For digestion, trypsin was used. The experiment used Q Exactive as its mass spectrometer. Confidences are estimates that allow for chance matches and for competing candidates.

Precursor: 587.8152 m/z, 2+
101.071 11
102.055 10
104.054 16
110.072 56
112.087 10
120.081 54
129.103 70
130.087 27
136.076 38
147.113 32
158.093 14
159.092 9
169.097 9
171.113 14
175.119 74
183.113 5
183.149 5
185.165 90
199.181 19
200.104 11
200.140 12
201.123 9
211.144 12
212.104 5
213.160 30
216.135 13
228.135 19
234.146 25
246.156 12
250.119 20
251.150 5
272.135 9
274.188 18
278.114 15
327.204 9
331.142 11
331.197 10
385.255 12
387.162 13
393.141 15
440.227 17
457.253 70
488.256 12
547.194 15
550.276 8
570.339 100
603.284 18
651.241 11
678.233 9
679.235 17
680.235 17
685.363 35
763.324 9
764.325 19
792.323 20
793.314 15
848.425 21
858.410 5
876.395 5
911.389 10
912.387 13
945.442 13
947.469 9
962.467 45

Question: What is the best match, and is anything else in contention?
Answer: VINYDLPANR
Probability correct: 99%
Runners-up: none found

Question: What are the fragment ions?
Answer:
570.339: y(5)
185.165: a(2)
175.119: y(1)
457.253: y(4)
962.467: y(8)
136.076: immonium Y
685.363: y(6)
213.160: b(2)
848.425: y(7)
250.119: NY-28 internal
228.135: IN internal
440.227: y(4)-17
393.141: NYD internal
278.114: NY internal
158.093: y(1)-17
945.442: y(8)-17
200.140: IN-28 internal
211.144: LP internal
112.087: immonium R-17
169.097: PA internal
327.204: b(3)
272.135: y(2)-17
183.149: LP-28 internal